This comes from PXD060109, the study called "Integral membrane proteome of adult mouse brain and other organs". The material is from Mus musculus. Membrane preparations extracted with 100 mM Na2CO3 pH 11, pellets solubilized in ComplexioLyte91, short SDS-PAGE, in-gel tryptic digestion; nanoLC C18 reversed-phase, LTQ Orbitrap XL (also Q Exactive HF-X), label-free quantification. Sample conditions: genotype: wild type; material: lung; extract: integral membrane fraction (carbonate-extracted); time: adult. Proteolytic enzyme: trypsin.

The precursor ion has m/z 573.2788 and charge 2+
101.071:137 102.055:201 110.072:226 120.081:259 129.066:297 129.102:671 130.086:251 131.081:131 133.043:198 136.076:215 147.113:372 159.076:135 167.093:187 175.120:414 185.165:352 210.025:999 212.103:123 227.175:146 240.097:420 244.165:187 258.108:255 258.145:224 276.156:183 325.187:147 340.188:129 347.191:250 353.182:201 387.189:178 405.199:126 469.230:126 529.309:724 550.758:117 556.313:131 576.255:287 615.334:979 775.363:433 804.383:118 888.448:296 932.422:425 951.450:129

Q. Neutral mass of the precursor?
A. In daltons, 1144.543, from (m/z − 1.00728) × 2.

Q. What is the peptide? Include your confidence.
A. {"EQIC(+57.02)PLEEK": "almost certain, 99%"}

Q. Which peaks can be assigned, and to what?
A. 101.071: immonium Q, 102.055: a1+, 129.102: y1-H2O+, 130.086: y1-NH3+, 133.043: immonium C(cam), 147.113: y1+, 240.097: b2-H2O+, 258.108: b2+, 258.145: y2-H2O+, 276.156: y2+, 340.188: internal PLE, 353.182: b3-H2O+, 387.189: y3-H2O+, 405.199: y3+, 469.230: internal PLEE, 615.334: y5+, 775.363: y6+, 888.448: y7+

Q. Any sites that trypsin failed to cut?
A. There are none.

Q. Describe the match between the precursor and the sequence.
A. Calculation gives m/z 573.2790, hence an error of -0.3 ppm.

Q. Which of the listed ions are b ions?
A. b2.

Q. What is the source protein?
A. Isoform 2 of Dedicator of cytokinesis protein 9 (Dock9, Q8BIK4-2), residues 2087 to 2095 (not unique: other genes encoding it, 2).